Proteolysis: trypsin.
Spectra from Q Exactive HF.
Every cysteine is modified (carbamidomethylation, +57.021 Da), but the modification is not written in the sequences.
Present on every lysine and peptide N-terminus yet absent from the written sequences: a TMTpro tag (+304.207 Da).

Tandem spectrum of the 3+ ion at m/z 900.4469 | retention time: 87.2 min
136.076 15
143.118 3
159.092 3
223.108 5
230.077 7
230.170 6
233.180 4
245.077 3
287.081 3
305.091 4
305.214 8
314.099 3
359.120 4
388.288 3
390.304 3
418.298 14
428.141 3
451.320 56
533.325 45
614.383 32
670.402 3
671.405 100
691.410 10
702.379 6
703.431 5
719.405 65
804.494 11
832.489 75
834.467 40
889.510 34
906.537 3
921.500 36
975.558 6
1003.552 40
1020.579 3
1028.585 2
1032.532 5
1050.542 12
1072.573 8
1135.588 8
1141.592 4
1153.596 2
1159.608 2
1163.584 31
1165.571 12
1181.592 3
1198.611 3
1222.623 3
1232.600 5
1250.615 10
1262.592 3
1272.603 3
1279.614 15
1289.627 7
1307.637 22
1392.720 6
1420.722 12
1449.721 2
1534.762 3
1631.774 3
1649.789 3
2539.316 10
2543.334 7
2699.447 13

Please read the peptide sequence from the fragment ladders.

The precursor at m/z 900.4469, charge 3+, has a neutral mass of 2698.319 Da.

y ladder (C-terminus first), start = water + proton (19.018):
y1 451.320: +432.302 = K(+304.21)
y2 614.383: +163.063 = Y
y3 671.405: +57.022 = G
y4 834.467: +163.062 = Y
y5 921.500: +87.033 = S
y6 1050.542: +129.042 = E
y7 1165.571: +115.029 = D
y8 1279.614: +114.043 = N
y10 1449.721: +170.107 = tentatively A + V, or G + L/I, order unknown
From: last y ion; to: whole peptide (MH+); difference: 1249.61 = unidentified residues

b series, N-terminal end first, starting from the mass of a proton (1.007):
b1 418.298: +417.291 = L/I with the terminal +304.21
b2 533.325: +115.027 = D
b3 719.405: +186.080 = W
b4 832.489: +113.084 = L/I
b5 889.510: +57.021 = G
b6 1003.552: +114.042 = N
b7 1163.584: +160.032 = C(+57.02)
b8 1250.615: +87.031 = S
b9 1307.637: +57.022 = G
b10 1420.722: +113.085 = L/I
b11 1534.762: +114.040 = N
b12 1649.789: +115.027 = D

Result: LDWLGNCSGLNDESYGYK, 2698.319 Da (calculated). The steps do not tell L from I, so the letters chosen there are not shown by the ladders.

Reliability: 0.99
Fragment annotation: 136.076 -> imm(Y) | 159.092 -> imm(W) | 230.077 -> internal-ND | 245.077 -> internal-DE | 287.081 -> internal-CSG-H2O | 305.091 -> internal-CSG | 305.214 -> whole tag | 359.120 -> internal-NDE | 390.304 -> a1 | 418.298 -> b1 | 451.320 -> y1 | 533.325 -> b2 | 614.383 -> y2 | 671.405 -> y3 | 691.410 -> a3 | 719.405 -> b3 | 804.494 -> a4 | 832.489 -> b4 | 834.467 -> y4 | 889.510 -> b5 | 921.500 -> y5 | 975.558 -> a6 | 1003.552 -> b6 | 1032.532 -> y6-H2O | 1050.542 -> y6 | 1135.588 -> a7 | 1163.584 -> b7 | 1165.571 -> y7 | 1222.623 -> a8 | 1232.600 -> b8-H2O | 1250.615 -> b8 | 1262.592 -> y8-NH3 | 1279.614 -> y8 | 1289.627 -> b9-H2O | 1307.637 -> b9 | 1392.720 -> a10 | 1420.722 -> b10 | 1449.721 -> y10 | 1534.762 -> b11 | 1631.774 -> b12-H2O | 1649.789 -> b12